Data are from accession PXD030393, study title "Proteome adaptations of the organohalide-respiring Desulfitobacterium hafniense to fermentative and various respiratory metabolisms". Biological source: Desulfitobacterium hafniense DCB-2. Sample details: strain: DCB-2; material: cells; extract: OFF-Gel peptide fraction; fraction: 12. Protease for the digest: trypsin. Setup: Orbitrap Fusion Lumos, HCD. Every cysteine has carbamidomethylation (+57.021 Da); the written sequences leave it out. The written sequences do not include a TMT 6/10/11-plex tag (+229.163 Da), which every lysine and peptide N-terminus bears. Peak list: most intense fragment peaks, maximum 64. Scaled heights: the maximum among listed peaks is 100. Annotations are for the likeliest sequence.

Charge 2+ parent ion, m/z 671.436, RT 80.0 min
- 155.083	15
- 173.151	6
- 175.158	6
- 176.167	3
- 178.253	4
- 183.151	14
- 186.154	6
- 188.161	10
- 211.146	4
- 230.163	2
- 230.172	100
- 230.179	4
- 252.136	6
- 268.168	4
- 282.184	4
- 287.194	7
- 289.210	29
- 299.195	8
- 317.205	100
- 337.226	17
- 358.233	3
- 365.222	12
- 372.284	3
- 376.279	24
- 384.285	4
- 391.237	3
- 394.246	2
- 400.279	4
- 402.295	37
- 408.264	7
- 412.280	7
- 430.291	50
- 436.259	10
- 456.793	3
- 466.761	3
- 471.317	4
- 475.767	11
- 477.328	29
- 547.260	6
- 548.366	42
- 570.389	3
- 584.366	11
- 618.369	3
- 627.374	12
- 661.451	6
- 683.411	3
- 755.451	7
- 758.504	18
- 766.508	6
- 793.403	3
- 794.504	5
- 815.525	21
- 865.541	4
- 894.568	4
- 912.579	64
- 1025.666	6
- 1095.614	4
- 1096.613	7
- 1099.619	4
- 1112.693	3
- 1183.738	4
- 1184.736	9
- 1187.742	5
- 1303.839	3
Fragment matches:
376.279	y1 +K
477.328	y2 +T
548.366	y3 +A
661.451	y4 +I
758.504	y5 +P
815.525	y6 +G
408.264	y6++
912.579	y7 +P
456.793	y7++
1025.666	y8 +L
317.205	b1 +S
430.291	b2 +L
584.366	b4 +PG
794.504	b6 +PI
865.541	b7 +A
894.568	y7-H2O
412.280	b2-H2O
289.210	a1
402.295	a2
766.508	a6
155.083	int PG
183.151	int LP-CO
211.146	int LP
252.136	int PGP
268.168	int LPG
282.184	int PIA
365.222	int LPGP
436.259	int PGPIA
230.172	cleaved tag
Candidate: SLPGPIATK [0.99]
Monoisotopic mass: 1340.8433 Da
Intensity explained: 78%
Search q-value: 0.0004
Protein match: Chromate transporter (Dhaf_2840, B8FXE5)
Residues: 55-63
Precursor neutral mass: 1340.857 Da
Cleavage: one end was not made by the enzyme